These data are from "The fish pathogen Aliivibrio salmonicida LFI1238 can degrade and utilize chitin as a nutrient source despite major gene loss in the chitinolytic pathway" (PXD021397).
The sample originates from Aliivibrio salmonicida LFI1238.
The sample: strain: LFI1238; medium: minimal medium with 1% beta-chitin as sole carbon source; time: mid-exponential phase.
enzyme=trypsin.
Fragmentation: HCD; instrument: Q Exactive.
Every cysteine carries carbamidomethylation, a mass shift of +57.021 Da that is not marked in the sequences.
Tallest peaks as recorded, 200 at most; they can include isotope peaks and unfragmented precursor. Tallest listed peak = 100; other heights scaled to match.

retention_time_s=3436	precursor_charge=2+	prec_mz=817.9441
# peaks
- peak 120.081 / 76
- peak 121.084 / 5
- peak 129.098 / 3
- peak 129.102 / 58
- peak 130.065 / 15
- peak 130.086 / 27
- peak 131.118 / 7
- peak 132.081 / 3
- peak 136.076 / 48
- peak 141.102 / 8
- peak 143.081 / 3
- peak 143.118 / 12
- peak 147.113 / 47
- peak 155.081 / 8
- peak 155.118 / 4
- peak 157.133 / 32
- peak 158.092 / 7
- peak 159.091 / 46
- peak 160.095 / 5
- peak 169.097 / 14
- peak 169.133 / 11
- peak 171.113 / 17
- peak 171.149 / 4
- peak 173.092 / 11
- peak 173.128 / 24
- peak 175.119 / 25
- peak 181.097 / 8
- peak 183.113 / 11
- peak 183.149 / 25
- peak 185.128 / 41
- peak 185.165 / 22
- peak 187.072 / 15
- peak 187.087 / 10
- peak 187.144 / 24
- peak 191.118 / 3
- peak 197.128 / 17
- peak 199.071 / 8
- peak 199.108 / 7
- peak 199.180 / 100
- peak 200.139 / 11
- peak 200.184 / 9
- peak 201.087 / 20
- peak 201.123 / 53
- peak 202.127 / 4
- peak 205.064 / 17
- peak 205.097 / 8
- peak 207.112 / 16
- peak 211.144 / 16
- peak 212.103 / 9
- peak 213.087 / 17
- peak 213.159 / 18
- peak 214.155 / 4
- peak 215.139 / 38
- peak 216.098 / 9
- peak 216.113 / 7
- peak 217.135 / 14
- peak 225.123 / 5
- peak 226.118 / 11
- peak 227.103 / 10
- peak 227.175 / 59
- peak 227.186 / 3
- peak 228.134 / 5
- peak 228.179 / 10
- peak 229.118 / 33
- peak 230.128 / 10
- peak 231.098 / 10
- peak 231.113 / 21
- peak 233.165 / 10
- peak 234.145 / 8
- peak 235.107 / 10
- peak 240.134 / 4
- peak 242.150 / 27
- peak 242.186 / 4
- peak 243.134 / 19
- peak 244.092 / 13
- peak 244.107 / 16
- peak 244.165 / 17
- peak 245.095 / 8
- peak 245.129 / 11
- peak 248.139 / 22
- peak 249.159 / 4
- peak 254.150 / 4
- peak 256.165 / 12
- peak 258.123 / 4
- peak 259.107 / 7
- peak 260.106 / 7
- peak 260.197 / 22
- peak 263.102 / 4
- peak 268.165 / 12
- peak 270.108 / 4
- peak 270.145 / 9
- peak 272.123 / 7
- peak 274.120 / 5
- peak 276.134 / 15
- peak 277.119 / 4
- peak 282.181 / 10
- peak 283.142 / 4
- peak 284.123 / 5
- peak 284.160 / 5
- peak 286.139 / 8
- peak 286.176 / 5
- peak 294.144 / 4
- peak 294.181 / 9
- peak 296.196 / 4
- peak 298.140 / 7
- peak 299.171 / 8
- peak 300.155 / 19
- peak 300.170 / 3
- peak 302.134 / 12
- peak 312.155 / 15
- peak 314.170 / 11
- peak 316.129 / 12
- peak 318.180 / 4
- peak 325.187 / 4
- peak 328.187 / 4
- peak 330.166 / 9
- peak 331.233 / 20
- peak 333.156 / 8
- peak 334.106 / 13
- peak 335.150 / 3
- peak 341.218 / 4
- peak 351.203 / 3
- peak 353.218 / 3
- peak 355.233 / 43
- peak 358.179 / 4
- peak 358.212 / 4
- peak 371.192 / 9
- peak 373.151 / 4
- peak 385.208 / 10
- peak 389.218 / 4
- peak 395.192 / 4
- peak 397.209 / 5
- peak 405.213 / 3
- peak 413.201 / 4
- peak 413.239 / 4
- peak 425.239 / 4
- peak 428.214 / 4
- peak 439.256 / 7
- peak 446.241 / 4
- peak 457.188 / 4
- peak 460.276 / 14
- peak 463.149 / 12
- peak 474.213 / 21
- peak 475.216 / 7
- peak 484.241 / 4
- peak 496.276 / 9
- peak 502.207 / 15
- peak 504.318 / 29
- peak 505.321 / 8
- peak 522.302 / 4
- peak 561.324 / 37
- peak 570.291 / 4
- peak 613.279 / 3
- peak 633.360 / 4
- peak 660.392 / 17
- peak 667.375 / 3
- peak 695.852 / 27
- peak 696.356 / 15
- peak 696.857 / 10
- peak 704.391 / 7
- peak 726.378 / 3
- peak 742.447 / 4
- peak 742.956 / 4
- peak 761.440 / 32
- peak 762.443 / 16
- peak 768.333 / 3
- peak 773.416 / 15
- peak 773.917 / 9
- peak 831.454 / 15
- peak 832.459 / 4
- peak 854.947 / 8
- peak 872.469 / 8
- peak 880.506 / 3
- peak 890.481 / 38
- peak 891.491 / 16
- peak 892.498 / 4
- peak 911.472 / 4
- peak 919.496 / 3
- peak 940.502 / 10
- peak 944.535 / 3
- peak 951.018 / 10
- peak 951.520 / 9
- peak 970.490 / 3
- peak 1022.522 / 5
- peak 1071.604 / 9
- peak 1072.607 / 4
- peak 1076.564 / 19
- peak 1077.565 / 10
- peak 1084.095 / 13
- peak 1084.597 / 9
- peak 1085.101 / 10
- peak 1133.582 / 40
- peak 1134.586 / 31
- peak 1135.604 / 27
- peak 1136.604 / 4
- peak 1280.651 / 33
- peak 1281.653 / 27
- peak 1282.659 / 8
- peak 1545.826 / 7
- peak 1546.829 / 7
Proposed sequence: LLQFGWETVTEALK
Confidence: almost certain
Molecular formula: C77H119N17O22; Mass error: +1.3 ppm; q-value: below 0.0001; Residues whose order the peaks leave open: none
Ion assignments:
y1+: 147.113
y2+: 260.197
y3+: 331.233
y4+: 460.276
y5+: 561.324
y6+: 660.392
y7+: 761.440
y8+: 890.481
y9+: 1076.564
y10+: 1133.582
y11+: 1280.651
b2+: 227.175
b3+: 355.233
y1-H2O+: 129.102
y1-NH3+: 130.086
y2-H2O+: 242.186
y8-H2O+: 872.469
y12-H2O++: 695.852
a2+: 199.180
internal TEA-H2O: 284.123
internal TEA: 302.134
internal ETV-H2O: 312.155
internal EAL: 314.170
internal ETV: 330.166
internal QFG: 333.156
internal GWE: 373.151
internal LQF: 389.218
internal LQFG: 446.241
imm. F: 120.081
imm. W: 159.091
imm. F isotope: 121.084
imm. W isotope: 160.095
a2+ isotope: 200.184
b2+ isotope: 228.179
y12-H2O++ isotope: 696.356
y12-H2O++ 2nd isotope: 696.857
y7+ isotope: 762.443
y8+ isotope: 891.491
y8+ 2nd isotope: 892.498
y9+ isotope: 1077.565
y10+ isotope: 1134.586
y11+ isotope: 1281.653
y11+ 2nd isotope: 1282.659